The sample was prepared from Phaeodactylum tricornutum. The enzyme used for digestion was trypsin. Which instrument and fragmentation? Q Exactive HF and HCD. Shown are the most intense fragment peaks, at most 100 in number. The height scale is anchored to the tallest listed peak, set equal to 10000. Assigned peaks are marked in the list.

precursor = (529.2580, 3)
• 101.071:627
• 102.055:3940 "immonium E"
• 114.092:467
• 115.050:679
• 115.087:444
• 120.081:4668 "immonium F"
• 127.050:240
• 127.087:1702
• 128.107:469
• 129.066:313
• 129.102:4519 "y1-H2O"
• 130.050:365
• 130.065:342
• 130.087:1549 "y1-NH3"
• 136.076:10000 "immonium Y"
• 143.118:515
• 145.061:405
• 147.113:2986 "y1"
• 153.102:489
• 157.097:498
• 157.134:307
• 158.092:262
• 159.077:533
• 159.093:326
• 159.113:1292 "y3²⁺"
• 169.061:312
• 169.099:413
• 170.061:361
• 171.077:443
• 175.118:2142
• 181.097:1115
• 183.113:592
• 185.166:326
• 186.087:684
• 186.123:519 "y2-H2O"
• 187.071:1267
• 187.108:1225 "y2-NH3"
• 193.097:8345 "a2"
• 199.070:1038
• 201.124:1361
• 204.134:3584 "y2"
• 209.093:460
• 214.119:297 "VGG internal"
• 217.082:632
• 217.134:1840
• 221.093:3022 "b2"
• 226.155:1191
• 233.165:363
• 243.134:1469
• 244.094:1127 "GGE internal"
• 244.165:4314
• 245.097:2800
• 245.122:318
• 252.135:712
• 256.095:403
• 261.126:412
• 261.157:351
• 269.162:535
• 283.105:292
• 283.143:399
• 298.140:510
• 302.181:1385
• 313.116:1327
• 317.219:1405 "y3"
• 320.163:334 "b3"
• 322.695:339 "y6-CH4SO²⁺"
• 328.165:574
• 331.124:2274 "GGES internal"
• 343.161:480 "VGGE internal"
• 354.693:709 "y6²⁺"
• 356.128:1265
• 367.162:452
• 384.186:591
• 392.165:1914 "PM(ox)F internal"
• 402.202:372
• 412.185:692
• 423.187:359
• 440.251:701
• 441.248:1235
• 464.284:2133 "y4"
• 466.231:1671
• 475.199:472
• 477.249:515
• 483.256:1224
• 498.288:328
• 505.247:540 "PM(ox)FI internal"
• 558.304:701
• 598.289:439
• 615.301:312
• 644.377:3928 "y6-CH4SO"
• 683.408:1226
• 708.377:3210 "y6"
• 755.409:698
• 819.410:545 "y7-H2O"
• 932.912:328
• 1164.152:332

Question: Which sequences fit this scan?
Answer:
1) GYVGGESVEPM(ox)FIGK | secure

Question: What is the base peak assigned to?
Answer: m/z 136.076 is immonium Y: the immonium ion of tyrosine.

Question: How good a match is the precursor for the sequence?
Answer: A theoretical m/z of 529.2571 puts the error at +1.7 ppm.